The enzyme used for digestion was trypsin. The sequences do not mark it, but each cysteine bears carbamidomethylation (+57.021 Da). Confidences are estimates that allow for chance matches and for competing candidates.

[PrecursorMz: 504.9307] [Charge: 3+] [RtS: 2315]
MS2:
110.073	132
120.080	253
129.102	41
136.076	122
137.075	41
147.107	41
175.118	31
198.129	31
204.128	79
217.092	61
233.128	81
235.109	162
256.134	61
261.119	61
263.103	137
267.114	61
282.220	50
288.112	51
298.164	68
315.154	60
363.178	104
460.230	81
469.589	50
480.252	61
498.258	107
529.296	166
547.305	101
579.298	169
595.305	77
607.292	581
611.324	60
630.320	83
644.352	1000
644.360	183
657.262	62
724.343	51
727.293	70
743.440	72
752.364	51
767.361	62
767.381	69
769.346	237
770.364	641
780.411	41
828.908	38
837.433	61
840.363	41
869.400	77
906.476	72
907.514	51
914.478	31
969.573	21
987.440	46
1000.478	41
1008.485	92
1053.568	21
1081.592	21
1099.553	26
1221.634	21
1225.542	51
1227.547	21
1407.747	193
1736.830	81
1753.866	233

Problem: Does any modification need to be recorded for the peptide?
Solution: No reportable modification.

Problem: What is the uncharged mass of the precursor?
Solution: The value is 1511.770 Da, the product of (m/z − 1.00728) and 3.

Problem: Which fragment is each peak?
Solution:
  110.073 imm H
  120.080 imm F
  129.102 y1-18
  136.076 imm Y
  147.107 y1
  363.178 b4
  460.230 b5
  498.258 PSAEL internal
  529.296 y5-18
  547.305 y5
  579.298 a6
  607.292 b6
  644.352 y12-17^2
  644.360 y6
  743.440 y7
  752.364 b7-18
  770.364 b7
  869.400 b8
  906.476 y8
  1053.568 y9

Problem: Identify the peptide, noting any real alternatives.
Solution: HAGPPFYVPSAELK
Match probability: 0.99

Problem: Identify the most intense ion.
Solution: The annotation at m/z 644.352 is y12-17^2, which stands for the last 12 residues (GPPFYVPSAELK), charge 2+ after loss of ammonia.